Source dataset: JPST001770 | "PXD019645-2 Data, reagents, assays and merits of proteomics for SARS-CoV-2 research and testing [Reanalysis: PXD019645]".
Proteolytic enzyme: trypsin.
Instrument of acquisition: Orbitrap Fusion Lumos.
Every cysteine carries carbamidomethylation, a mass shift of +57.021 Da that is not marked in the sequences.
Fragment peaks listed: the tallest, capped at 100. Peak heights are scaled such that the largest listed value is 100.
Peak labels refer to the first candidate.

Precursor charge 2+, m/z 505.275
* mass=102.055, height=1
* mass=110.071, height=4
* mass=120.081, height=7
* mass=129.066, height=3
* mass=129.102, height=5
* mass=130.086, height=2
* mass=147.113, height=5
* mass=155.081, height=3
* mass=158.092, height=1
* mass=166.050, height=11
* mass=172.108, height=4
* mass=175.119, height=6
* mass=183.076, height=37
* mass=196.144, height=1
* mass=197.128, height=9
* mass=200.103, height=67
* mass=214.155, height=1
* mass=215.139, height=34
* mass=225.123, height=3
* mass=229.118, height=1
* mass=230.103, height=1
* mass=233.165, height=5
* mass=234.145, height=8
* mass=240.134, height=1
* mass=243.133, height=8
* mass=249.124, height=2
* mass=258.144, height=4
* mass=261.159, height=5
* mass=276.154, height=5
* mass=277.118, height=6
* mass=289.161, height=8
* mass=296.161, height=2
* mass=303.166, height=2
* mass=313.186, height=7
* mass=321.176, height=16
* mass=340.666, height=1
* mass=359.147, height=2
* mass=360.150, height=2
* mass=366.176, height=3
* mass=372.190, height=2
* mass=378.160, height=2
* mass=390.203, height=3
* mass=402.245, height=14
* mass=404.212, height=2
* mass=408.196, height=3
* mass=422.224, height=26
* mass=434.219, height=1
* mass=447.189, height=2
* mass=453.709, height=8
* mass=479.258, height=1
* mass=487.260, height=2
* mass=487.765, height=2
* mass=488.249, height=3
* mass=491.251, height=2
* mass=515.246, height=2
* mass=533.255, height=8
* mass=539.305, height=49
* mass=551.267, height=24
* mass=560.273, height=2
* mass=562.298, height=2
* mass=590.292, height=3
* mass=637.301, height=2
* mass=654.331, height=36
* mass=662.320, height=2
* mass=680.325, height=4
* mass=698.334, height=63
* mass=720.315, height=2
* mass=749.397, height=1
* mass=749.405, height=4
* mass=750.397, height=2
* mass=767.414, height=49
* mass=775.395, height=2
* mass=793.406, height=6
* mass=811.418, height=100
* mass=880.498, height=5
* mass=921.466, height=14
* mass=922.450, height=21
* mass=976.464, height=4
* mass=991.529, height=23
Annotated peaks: 175.12 = y1 +R; 289.16 = y2 +N; 402.25 = y3 +L; 539.31 = y4 +H; 654.33 = y5 +D; 767.41 = y6 +L; 880.50 = y7 +I; 243.13 = b2 +EI; 158.09 = y1-NH3; 637.30 = y5-NH3; 749.41 = y6-H2O; 225.12 = b2-H2O; 590.29 = b5-H2O; 102.06 = a1; 215.14 = a2; 366.18 = internal LDH; 479.26 = internal ILDH; 110.07 = Imm-H
Best match: EILDHLNR
Probability correct: 99%
Competing matches: none
PTMs: none | Chemical formula: C43H72N14O14 | Explained intensity: 29% | Backbone bonds with an ion: 7 of 7 | Order not fixed by the main ion series: none